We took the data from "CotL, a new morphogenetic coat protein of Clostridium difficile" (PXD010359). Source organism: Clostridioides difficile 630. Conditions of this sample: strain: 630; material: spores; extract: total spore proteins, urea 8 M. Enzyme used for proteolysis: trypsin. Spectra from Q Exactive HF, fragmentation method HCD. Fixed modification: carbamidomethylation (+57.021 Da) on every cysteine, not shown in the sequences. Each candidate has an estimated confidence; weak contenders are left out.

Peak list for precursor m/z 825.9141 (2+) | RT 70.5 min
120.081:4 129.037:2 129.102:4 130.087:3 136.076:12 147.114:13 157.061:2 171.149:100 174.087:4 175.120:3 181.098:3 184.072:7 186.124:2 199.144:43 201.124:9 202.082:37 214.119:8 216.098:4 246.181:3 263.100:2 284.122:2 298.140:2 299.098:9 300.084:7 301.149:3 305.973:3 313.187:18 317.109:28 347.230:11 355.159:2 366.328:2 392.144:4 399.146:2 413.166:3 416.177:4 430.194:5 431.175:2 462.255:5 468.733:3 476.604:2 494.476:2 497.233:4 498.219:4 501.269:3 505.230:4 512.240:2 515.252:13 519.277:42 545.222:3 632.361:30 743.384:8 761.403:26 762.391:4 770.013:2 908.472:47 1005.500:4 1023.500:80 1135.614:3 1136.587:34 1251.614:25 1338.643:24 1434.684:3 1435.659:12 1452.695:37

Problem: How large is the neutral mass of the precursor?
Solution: 1649.814 Da, found by subtracting 1.00728 from the m/z and multiplying the difference by 2.

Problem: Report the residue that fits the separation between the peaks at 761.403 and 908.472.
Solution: The spacing of 147.069 matches phenylalanine (F), whose residue mass is 147.068.

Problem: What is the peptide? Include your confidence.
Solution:
1) VVNSDIDFEIGDTVK 99%

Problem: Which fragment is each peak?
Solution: 120.081 (immonium F), 129.102 (y1-18), 130.087 (y1-17), 147.114 (y1), 171.149 (a2), 174.087 (NS-28 internal), 184.072 (NS-18 internal), 186.124 (VN-28 internal), 199.144 (b2), 201.124 (TV internal), 202.082 (NS internal), 214.119 (VN internal), 246.181 (y2), 263.100 (DF internal), 299.098 (NSD-18 internal), 301.149 (VNS internal), 313.187 (b3), 317.109 (NSD internal), 347.230 (y3), 392.144 (DFE internal), 416.177 (VNSD internal), 430.194 (NSDI internal), 431.175 (SDID internal), 462.255 (y4), 497.233 (b5-18), 498.219 (b5-17), 501.269 (y5-18), 505.230 (IDFE internal), 515.252 (b5), 519.277 (y5), 632.361 (y6), 761.403 (y7), 908.472 (y8), 1023.500 (y9), 1136.587 (y10), 1251.614 (y11), 1338.643 (y12), 1434.684 (y13-18), 1435.659 (y13-17), 1452.695 (y13)

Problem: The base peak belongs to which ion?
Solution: The identity of the m/z 171.149 peak is a2: the first 2 residues (VV), charge 1+, minus CO.

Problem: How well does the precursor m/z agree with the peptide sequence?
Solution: Theoretical m/z = 825.9147, thus error = -0.7 ppm.

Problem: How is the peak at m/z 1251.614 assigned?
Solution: m/z 1251.614 represents y11, namely the last 11 residues (DIDFEIGDTVK), charge 1+.